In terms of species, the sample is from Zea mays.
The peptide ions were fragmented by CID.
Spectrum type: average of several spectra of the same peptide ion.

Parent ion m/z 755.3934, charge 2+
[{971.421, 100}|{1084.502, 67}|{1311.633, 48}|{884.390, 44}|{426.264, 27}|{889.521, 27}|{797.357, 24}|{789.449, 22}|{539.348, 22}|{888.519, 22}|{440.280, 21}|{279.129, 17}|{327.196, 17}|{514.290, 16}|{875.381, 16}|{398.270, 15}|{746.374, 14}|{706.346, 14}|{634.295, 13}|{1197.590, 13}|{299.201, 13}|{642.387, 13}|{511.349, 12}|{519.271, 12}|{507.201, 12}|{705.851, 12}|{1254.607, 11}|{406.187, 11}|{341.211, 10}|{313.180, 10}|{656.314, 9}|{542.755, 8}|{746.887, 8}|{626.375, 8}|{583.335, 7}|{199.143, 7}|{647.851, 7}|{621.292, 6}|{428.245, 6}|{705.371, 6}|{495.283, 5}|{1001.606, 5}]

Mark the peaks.
199.14 -> b2 | 313.18 -> b4 | 327.20 -> VGGL internal | 341.21 -> GGLL internal | 398.27 -> a5 | 406.19 -> y4 | 426.26 -> b5 | 511.35 -> a6 | 519.27 -> y5 | 539.35 -> b6 | 542.76 -> y10(2+) | 626.38 -> b7 | 634.30 -> y6 | 656.31 -> y13(2+) | 705.85 -> y14(2+) | 706.35 -> y14(2+) 13C | 746.37 -> precursor-H2O(2+) | 746.89 -> precursor-H2O(2+) 13C | 797.36 -> y7 | 884.39 -> y8 | 971.42 -> y9 | 1084.50 -> y10 | 1197.59 -> y11 | 1254.61 -> y12 | 1311.63 -> y13

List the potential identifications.
VVGGLLSSYDLSGDK
Confidence: 99%

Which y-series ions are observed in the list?
y4, y5, y6, y7, y8, y9, y10, y11, y12, y13 and y14.

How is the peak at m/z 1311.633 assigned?
m/z 1311.633: y13, the last 13 residues (GGLLSSYDLSGDK), charge 1+.

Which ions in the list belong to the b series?
b2, b4, b5, b6 and b7.

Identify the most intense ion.
m/z 971.421 is due to y9, that is, the last 9 residues (SSYDLSGDK), charge 1+.